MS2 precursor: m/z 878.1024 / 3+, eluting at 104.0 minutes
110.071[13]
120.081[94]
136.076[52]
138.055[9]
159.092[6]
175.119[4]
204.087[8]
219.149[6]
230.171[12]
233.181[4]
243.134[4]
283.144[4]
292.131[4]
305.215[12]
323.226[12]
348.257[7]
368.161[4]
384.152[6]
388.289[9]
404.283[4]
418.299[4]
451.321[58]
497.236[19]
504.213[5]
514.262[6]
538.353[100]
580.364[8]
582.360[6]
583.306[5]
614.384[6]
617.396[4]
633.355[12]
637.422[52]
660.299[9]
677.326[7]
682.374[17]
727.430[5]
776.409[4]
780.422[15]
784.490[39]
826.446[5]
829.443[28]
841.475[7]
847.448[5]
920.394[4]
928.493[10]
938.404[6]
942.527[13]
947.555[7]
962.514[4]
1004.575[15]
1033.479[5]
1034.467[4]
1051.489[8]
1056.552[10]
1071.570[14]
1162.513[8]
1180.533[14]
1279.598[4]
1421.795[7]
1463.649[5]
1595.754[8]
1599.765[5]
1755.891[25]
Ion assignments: 451.321 = y1 +K[+304.2071], 538.353 = y2 +S, 637.422 = y3 +V, 784.490 = y4 +F, 947.555 = y5 +Y, 1004.575 = y6 +G, 514.262 = b5, 677.326 = b6 +Y, 938.404 = b8 +C[+57.0215]T, 1051.489 = b9 +L, 1180.533 = b10 +E, 1279.598 = b11 +V, 384.152 = b4-NH3, 497.236 = b5-NH3, 660.299 = b6-NH3, 920.394 = b8-H2O, 1033.479 = b9-H2O, 1034.467 = b9-NH3, 1162.513 = b10-H2O, 1463.649 = b13-H2O, 243.134 = internal LE, 292.131 = internal SFG, 368.161 = internal FGY, 504.213 = internal C[+57.0215]TLE, 120.081 = F immonium, 136.076 = Y immonium, 305.215 = whole tag
Peptide: QSANLYC[+57.0215]TLEVDSFGYFVSK[+304.2071]
ID confidence: 99%
PTMs: carbamidomethylation on C7 and a TMTpro tag on K20
Bonds covered: 12 of 19
Protein match: Active breakpoint cluster region-related protein (Abr, A0A0G2JTR4)
Organism: Rattus norvegicus

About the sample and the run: Organism of origin: Rattus norvegicus. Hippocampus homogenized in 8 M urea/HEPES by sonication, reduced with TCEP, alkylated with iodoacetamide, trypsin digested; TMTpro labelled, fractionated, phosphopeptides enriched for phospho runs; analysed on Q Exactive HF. The sample: material: hippocampus; time: young adult (8 weeks old at start); tmt mix: ethanol gavage and water gavage rats; fraction: 1. Cleaved with trypsin. Source instrument: Q Exactive HF.